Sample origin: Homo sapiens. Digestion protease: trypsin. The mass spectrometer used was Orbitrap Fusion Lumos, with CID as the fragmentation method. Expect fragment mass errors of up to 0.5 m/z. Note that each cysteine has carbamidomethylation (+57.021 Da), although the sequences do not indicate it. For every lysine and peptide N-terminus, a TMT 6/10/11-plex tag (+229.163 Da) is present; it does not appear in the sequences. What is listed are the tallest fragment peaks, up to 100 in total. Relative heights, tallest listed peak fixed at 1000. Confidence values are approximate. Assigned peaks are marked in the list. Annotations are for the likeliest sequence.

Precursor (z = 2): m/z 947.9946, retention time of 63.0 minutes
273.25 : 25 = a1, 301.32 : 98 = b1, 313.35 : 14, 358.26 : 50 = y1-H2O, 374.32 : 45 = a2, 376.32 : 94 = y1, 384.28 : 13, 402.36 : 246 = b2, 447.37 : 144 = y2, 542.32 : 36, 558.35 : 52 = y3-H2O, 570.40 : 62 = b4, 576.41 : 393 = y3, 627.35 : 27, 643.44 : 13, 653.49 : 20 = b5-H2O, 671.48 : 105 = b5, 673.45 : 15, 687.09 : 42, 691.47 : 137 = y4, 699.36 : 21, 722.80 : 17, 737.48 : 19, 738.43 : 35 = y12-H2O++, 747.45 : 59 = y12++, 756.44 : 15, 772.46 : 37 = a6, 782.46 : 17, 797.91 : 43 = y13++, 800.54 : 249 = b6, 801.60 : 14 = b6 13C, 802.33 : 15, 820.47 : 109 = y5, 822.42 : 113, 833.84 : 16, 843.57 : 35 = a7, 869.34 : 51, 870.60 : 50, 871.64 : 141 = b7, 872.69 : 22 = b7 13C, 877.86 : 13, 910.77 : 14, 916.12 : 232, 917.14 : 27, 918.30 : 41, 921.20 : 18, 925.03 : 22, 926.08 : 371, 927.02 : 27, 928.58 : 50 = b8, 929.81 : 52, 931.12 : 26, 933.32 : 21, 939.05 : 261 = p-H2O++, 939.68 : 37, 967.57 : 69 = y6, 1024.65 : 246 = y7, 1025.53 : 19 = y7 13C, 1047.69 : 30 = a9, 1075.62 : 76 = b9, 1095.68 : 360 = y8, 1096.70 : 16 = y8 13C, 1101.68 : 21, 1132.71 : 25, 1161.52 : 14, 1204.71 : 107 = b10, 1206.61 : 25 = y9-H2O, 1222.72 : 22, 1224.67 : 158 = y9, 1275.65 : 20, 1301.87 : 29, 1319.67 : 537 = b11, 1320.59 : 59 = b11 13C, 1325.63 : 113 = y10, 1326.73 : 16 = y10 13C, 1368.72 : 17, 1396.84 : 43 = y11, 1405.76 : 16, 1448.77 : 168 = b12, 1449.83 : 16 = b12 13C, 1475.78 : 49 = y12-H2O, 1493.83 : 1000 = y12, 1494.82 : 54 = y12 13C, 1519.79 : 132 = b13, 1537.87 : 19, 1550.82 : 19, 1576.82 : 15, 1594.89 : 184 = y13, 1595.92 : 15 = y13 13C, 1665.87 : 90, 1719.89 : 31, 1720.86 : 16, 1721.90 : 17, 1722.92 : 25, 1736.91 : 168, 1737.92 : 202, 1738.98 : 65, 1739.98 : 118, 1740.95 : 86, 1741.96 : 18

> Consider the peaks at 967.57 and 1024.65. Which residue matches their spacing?
The two peaks differ by 57.08; this matches glycine (G), residue mass 57.02.

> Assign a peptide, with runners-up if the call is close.
ATPATEAGFEDEAK
ID confidence: confident
Lower-ranked matches: none

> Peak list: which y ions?
y1, y2, y3, y4, y5, y6, y7, y8, y9, y10, y11, y12 and y13.

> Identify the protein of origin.
Sterol regulatory element-binding protein 2 (SREBF2, Q12772), residues 647 to 660.